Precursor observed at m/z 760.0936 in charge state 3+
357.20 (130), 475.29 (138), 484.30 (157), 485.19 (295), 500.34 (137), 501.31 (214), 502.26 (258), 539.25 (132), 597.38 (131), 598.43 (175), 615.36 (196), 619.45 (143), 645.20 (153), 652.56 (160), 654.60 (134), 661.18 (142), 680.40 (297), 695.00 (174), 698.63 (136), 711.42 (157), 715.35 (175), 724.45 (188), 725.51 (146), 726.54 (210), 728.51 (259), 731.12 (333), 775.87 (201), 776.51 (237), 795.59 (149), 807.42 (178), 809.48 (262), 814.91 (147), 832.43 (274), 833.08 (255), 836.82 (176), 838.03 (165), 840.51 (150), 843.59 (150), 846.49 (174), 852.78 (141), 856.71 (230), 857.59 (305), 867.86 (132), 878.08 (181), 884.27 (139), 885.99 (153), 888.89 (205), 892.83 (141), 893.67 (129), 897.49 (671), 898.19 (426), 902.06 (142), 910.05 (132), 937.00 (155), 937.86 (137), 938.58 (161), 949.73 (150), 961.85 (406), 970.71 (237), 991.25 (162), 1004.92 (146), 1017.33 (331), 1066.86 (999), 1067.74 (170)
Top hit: AADVQPVQTGLDLLEILQQVK
Conf.: 0.90
Alternative assignments: none
Error: +0.4 ppm; Explained intensity: 40%; Protein match: 2',3'-cyclic-nucleotide 3'-phosphodiesterase (Cnp, P13233); Position in protein: 335-355; Species: Rattus norvegicus; Precursor neutral mass: 2277.259 Da; Peptide ends: one end was not made by the enzyme
Identified fragments:
- 502.26: y4+
- 615.36: y5+
- 728.51: y6+
- 857.59: y7+
- 970.71: y8+
- 897.49: y16++
- 961.85: y17++
- 357.20: b4+
- 485.19: b5+
- 809.48: b8+
- 775.87: b15++
- 832.43: b16++
- 1017.33: b19++
- 1066.86: b20++
- 597.38: y5-H2O+
- 484.30: b10++ or y4-H2O+
- 598.43: b12++ or y5-NH3+
- 711.42: b14++ or y6-NH3+

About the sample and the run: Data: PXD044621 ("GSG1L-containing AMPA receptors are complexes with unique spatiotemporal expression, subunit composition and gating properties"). Organism: Rattus norvegicus. The sample: material: brain membranes; extract: affinity purified protein complexes, in-gel tryptic digest. Protease used: trypsin. Run on LTQ Orbitrap Elite. Fragment tolerance: 0.5 m/z.